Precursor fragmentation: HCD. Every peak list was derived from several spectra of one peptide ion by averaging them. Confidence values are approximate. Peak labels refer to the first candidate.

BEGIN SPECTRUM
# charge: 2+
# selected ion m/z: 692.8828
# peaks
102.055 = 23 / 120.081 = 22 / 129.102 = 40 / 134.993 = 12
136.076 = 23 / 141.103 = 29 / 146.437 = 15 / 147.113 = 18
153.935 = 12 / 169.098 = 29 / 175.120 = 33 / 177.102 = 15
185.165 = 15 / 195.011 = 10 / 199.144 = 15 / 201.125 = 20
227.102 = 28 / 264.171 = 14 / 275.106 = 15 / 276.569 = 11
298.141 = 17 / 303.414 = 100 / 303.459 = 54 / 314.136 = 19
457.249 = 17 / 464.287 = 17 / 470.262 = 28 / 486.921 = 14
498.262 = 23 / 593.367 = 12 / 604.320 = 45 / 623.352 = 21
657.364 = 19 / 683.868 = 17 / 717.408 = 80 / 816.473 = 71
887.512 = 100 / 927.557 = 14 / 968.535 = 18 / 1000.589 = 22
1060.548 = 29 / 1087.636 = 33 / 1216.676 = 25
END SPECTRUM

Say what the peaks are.
175.120 = y(1), 457.249 = y(4), 604.320 = y(5), 717.408 = y(6), 816.473 = y(7), 887.512 = y(8), 1000.589 = y(9), 1087.636 = y(10), 1216.676 = y(11), 657.364 = y(12)++, 169.098 = b(2), 298.141 = b(3), 498.262 = b(5), 141.103 = a(2), 470.262 = a(5), 683.868 = precursor-H2O++, 201.125 = internal SL, 227.102 = internal PE, 314.136 = internal PES, 102.055 = immonium E, 120.081 = immonium F

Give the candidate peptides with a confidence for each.
1. APESLAVLFNPAR (prob. 0.99)